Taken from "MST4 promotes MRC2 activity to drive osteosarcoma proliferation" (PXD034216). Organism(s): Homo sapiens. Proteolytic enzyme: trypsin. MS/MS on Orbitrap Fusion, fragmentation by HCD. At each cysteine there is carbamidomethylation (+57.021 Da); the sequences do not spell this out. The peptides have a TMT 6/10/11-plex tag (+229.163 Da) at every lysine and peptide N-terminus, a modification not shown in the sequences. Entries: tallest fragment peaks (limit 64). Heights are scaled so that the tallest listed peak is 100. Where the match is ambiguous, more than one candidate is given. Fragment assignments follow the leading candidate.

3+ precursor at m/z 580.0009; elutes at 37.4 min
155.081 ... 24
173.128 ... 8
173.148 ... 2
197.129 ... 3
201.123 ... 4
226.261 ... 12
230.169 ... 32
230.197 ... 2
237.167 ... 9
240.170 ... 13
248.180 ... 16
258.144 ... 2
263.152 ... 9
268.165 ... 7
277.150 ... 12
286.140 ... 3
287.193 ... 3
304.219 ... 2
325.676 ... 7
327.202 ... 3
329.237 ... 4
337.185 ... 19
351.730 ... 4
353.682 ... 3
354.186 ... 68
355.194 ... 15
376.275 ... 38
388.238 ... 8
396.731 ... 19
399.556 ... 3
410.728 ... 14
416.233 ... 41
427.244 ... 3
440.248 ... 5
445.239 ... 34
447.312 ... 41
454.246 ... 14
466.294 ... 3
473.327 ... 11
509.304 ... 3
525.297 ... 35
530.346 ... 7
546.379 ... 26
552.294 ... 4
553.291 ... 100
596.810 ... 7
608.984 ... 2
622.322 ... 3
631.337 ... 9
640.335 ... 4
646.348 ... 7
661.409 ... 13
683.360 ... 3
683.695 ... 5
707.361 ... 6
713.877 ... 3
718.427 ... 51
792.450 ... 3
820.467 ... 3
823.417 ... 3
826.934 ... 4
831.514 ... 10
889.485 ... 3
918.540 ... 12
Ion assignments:
376.28  y1
447.31  y2
546.38  y3
661.41  y4
718.43  y5
831.51  y6
918.54  y7
287.19  b1
416.23  b2
553.29  b3
277.15  b3^2+
325.68  b4^2+
707.36  b5
354.19  b5^2+
410.73  b6^2+
454.25  b7^2+
596.81  b10^2+
646.35  b11^2+
445.24  b7-H2O^2+
388.24  a2
525.30  a3
155.08  internal-PG
173.13  internal-LS-CO
201.12  internal-LS
258.14  internal-GLS
268.17  internal-PGL
286.14  internal-IGD
355.19  internal-PGLS
230.17  intact tag
Possible sequences:
#1 GEHPGLSIGDVAK (confidence 0.99)
Theoretical neutral mass: 1736.9827 Da
Mass error: -1.0 ppm
Explained intensity: 76%
Bond coverage: 12 of 12
Order not shown by the fragments: none